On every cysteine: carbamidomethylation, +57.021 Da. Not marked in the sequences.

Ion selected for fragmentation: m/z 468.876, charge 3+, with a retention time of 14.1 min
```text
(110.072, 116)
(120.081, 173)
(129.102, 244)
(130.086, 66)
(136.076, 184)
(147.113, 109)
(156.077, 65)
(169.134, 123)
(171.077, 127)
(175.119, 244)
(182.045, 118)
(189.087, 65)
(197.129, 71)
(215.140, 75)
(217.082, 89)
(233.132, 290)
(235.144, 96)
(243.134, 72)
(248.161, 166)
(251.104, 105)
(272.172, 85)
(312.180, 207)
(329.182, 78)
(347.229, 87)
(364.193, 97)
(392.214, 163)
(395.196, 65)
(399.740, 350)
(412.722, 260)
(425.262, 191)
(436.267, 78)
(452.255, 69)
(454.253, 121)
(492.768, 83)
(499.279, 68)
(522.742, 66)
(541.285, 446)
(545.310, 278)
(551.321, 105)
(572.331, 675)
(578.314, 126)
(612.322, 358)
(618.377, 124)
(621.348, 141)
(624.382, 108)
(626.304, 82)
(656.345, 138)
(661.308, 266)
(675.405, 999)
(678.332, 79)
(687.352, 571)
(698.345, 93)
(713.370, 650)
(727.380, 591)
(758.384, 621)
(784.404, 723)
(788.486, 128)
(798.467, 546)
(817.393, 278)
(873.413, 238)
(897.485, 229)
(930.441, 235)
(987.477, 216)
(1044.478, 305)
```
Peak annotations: y1 +R = 175.119, y2 +H = 312.180, y3 +L = 425.262, y4 +F = 572.331, y5 +D = 687.352, y6 +A = 758.384, y7 +D = 873.413, y8 +G = 930.441, y9 +G = 987.477, y10 +G = 1044.478, y10++ = 522.742, b2 +TD = 217.082, a2 = 189.087, imm(H) = 110.072, imm(F) = 120.081
ID: TDGSGGGDADFLHR [99%]
PTMs: none | Calculated monoisotopic mass: 1403.6066 Da | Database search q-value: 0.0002 | Stretches of unproven order: T1-D2, G3-S4
Probably mixed in: DM(+15.99)LEIATASAHAR, charge 3, m/z 467.90; its peaks: y4 = 454.253, y5 = 541.285, y6 = 612.322, y7 = 713.370, y8 = 784.404, y9 = 897.485

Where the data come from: The biological material was derived from Polytomella sp. SAG 198.80. Conditions of this sample: strain: SAG 198.80; material: cells; medium: HAP medium with acetate (1 gC/L); time: exponential growth phase. The protease used was trypsin. Analysis was carried out on Q Exactive HF.